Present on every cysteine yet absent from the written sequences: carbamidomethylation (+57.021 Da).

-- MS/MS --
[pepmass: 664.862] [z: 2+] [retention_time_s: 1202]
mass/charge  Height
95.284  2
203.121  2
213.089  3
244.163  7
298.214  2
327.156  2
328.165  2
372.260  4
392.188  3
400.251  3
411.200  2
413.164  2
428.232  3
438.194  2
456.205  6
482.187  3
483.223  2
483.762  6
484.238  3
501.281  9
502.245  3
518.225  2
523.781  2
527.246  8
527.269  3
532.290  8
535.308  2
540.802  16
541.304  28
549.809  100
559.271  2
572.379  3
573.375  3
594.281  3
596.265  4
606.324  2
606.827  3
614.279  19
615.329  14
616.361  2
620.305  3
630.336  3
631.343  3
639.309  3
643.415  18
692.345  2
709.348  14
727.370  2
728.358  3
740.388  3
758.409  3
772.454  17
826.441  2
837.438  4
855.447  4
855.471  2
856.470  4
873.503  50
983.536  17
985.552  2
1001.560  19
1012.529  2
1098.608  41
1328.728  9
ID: VMPQTEASIKPK
Chance of being right: 99%
Modifications: none; Elemental formula: C58H101N15O18S; Monoisotopic mass: 1327.7170 Da; Bonds covered: 9 of 11; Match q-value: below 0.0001
Peak labels: 203.12 a2, 244.16 y2, 328.17 b3, 372.26 y3, 400.25 internal ASIK, 456.21 internal PQTE, 501.28 y9²⁺, 527.25 internal PQTEA, 540.80 y10-H2O²⁺, 541.30 y10-NH3²⁺, 549.81 y10²⁺, 572.38 y5, 606.32 y11-H2O²⁺, 606.83 y11-H2O²⁺ M+1, 614.28 internal PQTEAS, 615.33 y11²⁺, 643.42 y6, 772.45 y7, 856.47 y8-NH3, 873.50 y8, 983.54 y9-H2O, 1001.56 y9, 1098.61 y10, 1328.73 prec

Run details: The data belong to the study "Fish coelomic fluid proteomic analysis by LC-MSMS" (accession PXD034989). Digestion of the proteins employed trypsin. Spectra were acquired on timsTOF Pro.